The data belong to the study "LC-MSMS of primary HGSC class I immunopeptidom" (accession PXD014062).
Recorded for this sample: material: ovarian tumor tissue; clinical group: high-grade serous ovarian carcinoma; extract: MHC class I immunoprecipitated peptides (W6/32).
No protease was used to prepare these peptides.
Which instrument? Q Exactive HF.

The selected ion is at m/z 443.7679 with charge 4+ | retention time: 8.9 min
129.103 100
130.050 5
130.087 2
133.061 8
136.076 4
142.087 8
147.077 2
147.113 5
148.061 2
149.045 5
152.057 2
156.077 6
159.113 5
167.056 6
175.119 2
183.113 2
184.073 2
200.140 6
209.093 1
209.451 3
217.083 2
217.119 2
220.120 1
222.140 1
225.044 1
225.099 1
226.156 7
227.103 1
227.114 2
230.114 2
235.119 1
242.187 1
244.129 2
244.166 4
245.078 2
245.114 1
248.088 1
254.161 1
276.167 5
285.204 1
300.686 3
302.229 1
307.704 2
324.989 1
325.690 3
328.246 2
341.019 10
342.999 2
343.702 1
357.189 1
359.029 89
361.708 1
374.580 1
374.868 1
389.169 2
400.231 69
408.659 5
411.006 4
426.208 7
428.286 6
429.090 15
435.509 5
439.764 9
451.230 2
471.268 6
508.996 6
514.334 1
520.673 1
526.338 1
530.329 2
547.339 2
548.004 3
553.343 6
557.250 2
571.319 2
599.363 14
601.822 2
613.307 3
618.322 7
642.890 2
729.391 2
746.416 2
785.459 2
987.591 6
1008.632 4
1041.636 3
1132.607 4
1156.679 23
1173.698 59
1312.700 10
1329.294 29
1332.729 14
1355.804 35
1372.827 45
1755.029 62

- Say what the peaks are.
  y1 133.061, y2 248.088, y5 618.322, y6 746.416, y8 987.591, y10 1173.698, y12 1372.827, b2 285.204, b3 400.231, b4 471.268, b5 599.363, b6(2+) 343.702, b7 785.459, b11(3+) 428.286, b13(3+) 508.996, b14(3+) 547.339, y6-NH3 729.391, y10-NH3 1156.679, y11-NH3(2+) 642.890, y12-NH3 1355.804, b9-H2O 1008.632

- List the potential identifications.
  {"RKDAKSVKIKKNKDN": "high"}

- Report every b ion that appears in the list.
  b2, b3, b4, b5, b6, b7, b11, b13 and b14.

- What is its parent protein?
  Large ribosomal subunit protein eL38 (RPL38, P63173), residues 17 to 31.

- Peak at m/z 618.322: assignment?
  The identity of the m/z 618.322 peak is y5: the last 5 residues (KNKDN), charge 1+.

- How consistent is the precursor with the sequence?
  m/z (calc) = 443.7680; error = -0.2 ppm.